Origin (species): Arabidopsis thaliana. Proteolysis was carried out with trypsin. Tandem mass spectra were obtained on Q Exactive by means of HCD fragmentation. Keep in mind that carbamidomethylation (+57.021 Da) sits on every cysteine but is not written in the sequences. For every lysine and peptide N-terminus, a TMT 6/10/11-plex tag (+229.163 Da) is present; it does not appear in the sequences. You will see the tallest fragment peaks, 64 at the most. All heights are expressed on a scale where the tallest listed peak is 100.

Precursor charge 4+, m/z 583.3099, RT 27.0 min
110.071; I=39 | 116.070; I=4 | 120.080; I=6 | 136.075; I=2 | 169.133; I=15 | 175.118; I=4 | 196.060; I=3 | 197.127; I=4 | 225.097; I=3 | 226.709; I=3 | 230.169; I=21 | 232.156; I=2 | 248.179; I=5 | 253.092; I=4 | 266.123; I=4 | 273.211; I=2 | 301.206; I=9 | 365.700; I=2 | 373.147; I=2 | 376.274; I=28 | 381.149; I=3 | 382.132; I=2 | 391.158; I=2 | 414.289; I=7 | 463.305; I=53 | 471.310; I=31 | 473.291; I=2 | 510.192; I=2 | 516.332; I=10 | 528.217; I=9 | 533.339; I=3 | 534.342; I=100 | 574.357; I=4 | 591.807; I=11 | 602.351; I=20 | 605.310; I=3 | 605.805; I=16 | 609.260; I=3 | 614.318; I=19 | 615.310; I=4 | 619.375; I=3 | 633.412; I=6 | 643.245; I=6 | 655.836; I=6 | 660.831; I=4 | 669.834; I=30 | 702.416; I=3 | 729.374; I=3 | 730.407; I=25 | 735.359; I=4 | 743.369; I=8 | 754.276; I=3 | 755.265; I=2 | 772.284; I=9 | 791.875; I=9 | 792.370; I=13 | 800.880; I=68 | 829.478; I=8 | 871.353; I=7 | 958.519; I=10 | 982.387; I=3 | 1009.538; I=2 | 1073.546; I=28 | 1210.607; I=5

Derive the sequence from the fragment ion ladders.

At charge 4+, a precursor m/z of 583.3099 gives a neutral mass of 2329.210 Da.

y ions: C-terminus first, starting mass water plus a proton (19.018):
y1 376.274: +357.256 = K(+229.16)
y2 463.305: +87.031 = S
y3 534.342: +71.037 = A
y4 633.412: +99.070 = V
From the final y ion to the full peptide (MH+): 1696.81 = a gap that this step does not resolve

b ladder (N-terminus first), start = proton (1.007):
b1 301.206: +300.199 = A with the terminal +229.16
b2 414.289: +113.083 = L/I
b3 471.310: +57.021 = G
b4 602.351: +131.041 = M
b5 730.407: +128.056 = Q
b6 829.478: +99.071 = V
b7 958.519: +129.041 = E
b8 1073.546: +115.027 = D
b9 1210.607: +137.061 = H

The complement of y 633.412 lies 487.21 from b 1210.607: a gap that this step does not resolve

These steps get as far as ALGMQVEDH<gap 487.21>VASK, leaving the gaps open. L is written for L/I.

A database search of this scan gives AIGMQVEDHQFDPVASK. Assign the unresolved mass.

The gap of 487.21 is QFDP, calculated 487.207.
Total: 2329.214 Da calculated, 2329.210 Da from the precursor.

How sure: 99%
Annotated peaks: 376.274 y1, 463.305 y2, 232.156 y2²⁺, 534.342 y3, 633.412 y4, 301.206 b1, 414.289 b2, 471.310 b3, 602.351 b4, 730.407 b5, 829.478 b6, 958.519 b7, 1073.546 b8, 1210.607 b9, 605.805 b9²⁺, 669.834 b10²⁺, 743.369 b11²⁺, 800.880 b12²⁺, 516.332 y3-H2O, 660.831 b10-H2O²⁺, 791.875 b12-H2O²⁺, 792.370 b12-NH3²⁺, 273.211 a1, 574.357 a4, 702.416 a5, 169.133 int PV-CO, 197.127 int PV, 225.097 int DH-CO, 253.092 int DH, 266.123 int HQ, 381.149 int DHQ, 382.132 int EDH, 391.158 int QFD, 510.192 int EDHQ, 528.217 int DHQF, 110.071 Imm-H, 120.080 Imm-F, 230.169 whole tag